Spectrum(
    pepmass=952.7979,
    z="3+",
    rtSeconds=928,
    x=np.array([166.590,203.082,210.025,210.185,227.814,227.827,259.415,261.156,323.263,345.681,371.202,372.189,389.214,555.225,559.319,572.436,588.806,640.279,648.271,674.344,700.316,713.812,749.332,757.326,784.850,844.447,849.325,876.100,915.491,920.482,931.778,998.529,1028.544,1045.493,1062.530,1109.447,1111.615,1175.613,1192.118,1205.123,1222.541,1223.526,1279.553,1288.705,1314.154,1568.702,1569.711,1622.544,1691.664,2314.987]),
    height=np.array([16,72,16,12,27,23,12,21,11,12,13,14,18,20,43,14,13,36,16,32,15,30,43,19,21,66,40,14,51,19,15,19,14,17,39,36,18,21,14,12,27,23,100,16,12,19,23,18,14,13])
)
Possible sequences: {"FPDPM[+15.9949]MNPYLGFAALLM[+15.9949]AGIDGIQNK": "25%", "FPDPM[+15.9949]MNPYLGFAALLM[+15.9949]AGLDGIQNK": "25%", "FPDPMM[+15.9949]NPYLGFAALLM[+15.9949]AGIDGIQNK": "20%", "PFDPM[+15.9949]MNPYLGFAALLM[+15.9949]AGIDGIQNK": "20%"}
Precursor neutral mass: 2855.372 Da
Fragment ions for the leading candidate:
261.16 y2
371.20 y3-H2O
372.19 y3-NH3
389.21 y3
559.32 y5
674.34 y6
844.45 y8
849.33 b7
915.49 y9
998.53 y10-CH4SO
1045.49 y10-NH3
1062.53 y10
1109.45 b9
1111.62 y11-CH4SO
1175.61 y11
1222.54 b10
1279.55 b11
1288.71 y12
1568.70 b14
1569.71 b14 isotope

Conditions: Enzyme: trypsin. Data acquired on Orbitrap Exploris 240.